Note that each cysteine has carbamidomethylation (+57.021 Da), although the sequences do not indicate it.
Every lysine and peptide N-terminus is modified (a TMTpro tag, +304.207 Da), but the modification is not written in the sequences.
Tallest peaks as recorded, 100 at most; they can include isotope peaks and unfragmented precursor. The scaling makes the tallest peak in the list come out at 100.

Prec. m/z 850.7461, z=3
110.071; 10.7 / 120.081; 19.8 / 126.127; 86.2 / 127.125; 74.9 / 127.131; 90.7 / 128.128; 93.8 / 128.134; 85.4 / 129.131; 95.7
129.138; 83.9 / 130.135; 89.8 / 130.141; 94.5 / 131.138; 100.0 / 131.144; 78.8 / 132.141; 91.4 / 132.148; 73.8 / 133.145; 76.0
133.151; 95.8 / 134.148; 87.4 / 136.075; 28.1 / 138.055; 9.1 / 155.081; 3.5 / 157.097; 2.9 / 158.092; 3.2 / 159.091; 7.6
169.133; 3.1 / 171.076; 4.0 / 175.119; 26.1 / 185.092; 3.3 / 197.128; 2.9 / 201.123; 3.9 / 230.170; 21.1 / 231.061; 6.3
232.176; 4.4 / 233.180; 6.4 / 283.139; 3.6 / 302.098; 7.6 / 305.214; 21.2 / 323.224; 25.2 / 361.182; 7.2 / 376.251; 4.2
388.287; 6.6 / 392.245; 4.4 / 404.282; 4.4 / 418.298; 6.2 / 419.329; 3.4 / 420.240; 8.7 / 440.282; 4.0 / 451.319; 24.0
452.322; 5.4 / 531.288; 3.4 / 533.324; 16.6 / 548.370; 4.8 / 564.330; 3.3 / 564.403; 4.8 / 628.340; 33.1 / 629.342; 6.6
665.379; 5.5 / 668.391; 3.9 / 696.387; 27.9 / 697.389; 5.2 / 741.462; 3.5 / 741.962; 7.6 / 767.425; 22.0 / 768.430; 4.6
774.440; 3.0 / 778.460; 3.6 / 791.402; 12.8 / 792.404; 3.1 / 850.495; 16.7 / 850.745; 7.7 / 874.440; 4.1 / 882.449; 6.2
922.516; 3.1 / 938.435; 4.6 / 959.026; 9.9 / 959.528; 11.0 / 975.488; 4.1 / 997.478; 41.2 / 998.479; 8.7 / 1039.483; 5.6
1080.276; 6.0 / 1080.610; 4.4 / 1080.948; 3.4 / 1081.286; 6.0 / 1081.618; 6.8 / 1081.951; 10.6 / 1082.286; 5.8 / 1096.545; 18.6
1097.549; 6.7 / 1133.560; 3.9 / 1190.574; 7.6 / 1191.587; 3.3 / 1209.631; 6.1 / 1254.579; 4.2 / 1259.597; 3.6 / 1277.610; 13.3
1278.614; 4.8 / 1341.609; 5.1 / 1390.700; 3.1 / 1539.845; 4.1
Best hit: DLYAN[+0.9840]N[+0.9840]VLSGGTTM[+15.9949]YPGIADR (confident, 99%)
Chemical formula: C104[13C]7H173N25[15N]2O39S
Calculated mass: 2549.2280 Da
Error: -4.5 ppm
Matched intensity: 85%
Bonds covered: 16 of 20
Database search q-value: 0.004
Neutral mass: 2549.216 Da
Order not shown by the fragments: G10-T12, G17-I18, A19-D20
Explained peaks: 126.127 reporter ion; 127.125 reporter ion; 127.131 reporter ion; 128.128 reporter ion; 128.134 reporter ion; 129.131 reporter ion; 129.138 reporter ion; 130.135 reporter ion; 130.141 reporter ion; 131.138 reporter ion; 131.144 reporter ion; 132.141 reporter ion; 132.148 reporter ion; 133.145 reporter ion; 133.151 reporter ion; 134.148 reporter ion; 136.075 imm(Y); 155.081 int. PG; 158.092 y1-NH3; 175.119 y1; 201.123 int. LS; 231.061 int. N[+0.9840]N[+0.9840]; 302.098 int. AN[+0.9840]N[+0.9840]; 305.214 intact tag; 361.182 y3; 392.245 a1; 420.240 b1; 531.288 y5; 533.324 b2; 628.340 y6; 629.342 y6 isotope; 668.391 a3; 696.387 b3; 697.389 b3 isotope; 767.425 b4; 768.430 b4 isotope; 791.402 y7; 792.404 y7 isotope; 850.745 prec 3+; 874.440 y8-CH4SO; 882.449 b5; 938.435 y8; 975.488 y9-CH4SO; 997.478 b6; 998.479 b6 isotope; 1039.483 y9; 1096.545 b7; 1097.549 b7 isotope; 1133.560 y11-CH4SO; 1190.574 y12-CH4SO; 1191.587 y12-CH4SO isotope; 1209.631 b8; 1254.579 y12; 1277.610 y13-CH4SO; 1278.614 y13-CH4SO isotope; 1341.609 y13; 1390.700 y14-CH4SO

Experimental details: The sample under study is from Homo sapiens. Digestion of the proteins employed trypsin. MS2 spectra: HCD, acquired on Orbitrap Exploris 480.